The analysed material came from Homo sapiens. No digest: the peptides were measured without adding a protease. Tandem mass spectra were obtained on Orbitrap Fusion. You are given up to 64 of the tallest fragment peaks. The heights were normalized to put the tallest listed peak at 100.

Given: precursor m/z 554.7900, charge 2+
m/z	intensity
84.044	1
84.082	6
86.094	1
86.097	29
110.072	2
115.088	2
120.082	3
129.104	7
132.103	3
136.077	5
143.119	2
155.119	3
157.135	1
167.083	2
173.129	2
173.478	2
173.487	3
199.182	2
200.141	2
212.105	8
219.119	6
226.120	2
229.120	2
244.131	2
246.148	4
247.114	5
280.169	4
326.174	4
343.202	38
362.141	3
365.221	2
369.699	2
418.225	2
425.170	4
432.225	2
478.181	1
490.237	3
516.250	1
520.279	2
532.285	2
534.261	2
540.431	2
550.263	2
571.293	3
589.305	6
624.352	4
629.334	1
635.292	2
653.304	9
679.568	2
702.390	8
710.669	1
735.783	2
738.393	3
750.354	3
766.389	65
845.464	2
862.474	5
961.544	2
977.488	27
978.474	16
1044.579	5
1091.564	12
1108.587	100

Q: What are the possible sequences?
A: M(+15.99)VDKYIPNI
Probability: 0.99

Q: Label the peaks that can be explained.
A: 84.082 (immonium K-NH3); 86.097 (immonium L/I); 132.103 (y1); 136.077 (immonium Y); 212.105 (PN internal); 219.119 (a2); 229.120 (y2-NH3); 244.131 (DK internal); 246.148 (y2); 247.114 (b2); 326.174 (y3-NH3); 343.202 (y3); 362.141 (b3); 432.225 (b7++); 490.237 (b4); 520.279 (DKYI internal); 589.305 (b5-CH4SO); 635.292 (b5-H2O); 653.304 (b5); 702.390 (b6-CH4SO); 738.393 (a6); 766.389 (b6); 862.474 (y7); 961.544 (y8); 977.488 (b8); 1108.587 (precursor)

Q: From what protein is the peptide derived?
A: Condensin-2 complex subunit D3 (NCAPD3, P42695), residues 975 to 983.

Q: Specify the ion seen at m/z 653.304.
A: At m/z 653.304: b5, corresponding to the first 5 residues (MVDKY), charge 1+.